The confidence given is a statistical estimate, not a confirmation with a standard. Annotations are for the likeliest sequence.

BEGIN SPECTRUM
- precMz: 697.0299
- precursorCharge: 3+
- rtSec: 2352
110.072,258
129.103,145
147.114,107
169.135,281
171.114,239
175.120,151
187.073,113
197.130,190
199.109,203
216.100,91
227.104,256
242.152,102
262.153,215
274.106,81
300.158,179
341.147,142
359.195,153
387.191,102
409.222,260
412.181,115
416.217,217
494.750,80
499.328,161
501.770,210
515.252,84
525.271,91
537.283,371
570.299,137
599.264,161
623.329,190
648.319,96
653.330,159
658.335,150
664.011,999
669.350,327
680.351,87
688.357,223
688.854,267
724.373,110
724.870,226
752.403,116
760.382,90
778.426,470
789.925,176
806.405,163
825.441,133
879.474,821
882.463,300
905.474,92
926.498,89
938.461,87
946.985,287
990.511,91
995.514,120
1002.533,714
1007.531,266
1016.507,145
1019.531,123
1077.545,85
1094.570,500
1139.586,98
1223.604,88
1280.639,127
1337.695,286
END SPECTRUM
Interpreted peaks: y18+++ at 664.011, y9 at 1002.533, y12++ at 669.350, y16++ at 882.463, y17++ at 946.985, y12 at 1337.695, a2 at 169.135, H immonium at 110.072, y13-NH3++ at 724.870, y4 at 416.217, y9++ at 501.770, b2 at 197.130, y14++ at 789.925, y7 at 806.405, internal PENALQ at 653.330, y3 at 359.195, y1-H2O at 129.103, internal PEN at 341.147, y10++ at 570.299, y15++ at 825.441, y18++ at 995.514, b7 at 752.403, y13-H2O++ at 724.373, y1 at 147.114, y10 at 1139.586, y8 at 905.474, internal PENAL at 525.271, y11-NH3 at 1223.604
Best hit: VPENALQPTHPVYNIGPDK (confidence 0.99)
Molecular formula: C94H145N25O29; Monoisotopic mass: 2088.0640 Da; Intensity explained: 48%; Bond coverage: 13 of 18; Organism: Homo sapiens; Observed mass: 2088.068 Da; Residues whose order the peaks leave open: L6-Q7, P8-T9, Y13-I15, P17-D18

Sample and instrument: The origin of the sample is Homo sapiens. The experiment used HCD for fragmentation.